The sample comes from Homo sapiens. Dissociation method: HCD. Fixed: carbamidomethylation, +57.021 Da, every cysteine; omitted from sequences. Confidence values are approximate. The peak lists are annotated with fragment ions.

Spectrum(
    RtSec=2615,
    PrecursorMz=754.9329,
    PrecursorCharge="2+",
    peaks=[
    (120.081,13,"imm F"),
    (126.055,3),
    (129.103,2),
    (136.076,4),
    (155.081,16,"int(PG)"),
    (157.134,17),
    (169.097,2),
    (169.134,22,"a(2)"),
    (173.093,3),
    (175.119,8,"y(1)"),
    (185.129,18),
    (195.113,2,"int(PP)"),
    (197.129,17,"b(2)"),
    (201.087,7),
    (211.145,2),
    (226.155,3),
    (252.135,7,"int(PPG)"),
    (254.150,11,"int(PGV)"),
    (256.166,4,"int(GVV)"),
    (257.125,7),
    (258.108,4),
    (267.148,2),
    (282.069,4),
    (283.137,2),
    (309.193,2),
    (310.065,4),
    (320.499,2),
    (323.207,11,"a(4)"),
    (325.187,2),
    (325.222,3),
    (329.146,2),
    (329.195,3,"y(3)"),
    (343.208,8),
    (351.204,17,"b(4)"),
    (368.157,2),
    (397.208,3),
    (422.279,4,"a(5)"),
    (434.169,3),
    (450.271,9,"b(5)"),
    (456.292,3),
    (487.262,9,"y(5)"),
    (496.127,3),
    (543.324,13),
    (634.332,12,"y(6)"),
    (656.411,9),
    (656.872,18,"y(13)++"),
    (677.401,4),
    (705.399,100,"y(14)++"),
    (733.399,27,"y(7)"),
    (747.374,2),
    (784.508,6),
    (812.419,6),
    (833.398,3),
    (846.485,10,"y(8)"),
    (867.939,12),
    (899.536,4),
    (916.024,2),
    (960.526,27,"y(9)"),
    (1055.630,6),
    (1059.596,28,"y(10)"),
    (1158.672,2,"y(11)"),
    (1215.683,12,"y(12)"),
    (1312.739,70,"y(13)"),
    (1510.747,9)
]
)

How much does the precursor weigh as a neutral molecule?
The value is 1507.851 Da, the product of (m/z − 1.00728) and 2.

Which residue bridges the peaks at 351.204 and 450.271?
Subtraction gives 99.067, which matches the residue mass of valine (V) (99.068).

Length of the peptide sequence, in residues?
The peptide has 15 residues.

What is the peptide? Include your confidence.
1. VPPGVVNIVFGTGPR [99%]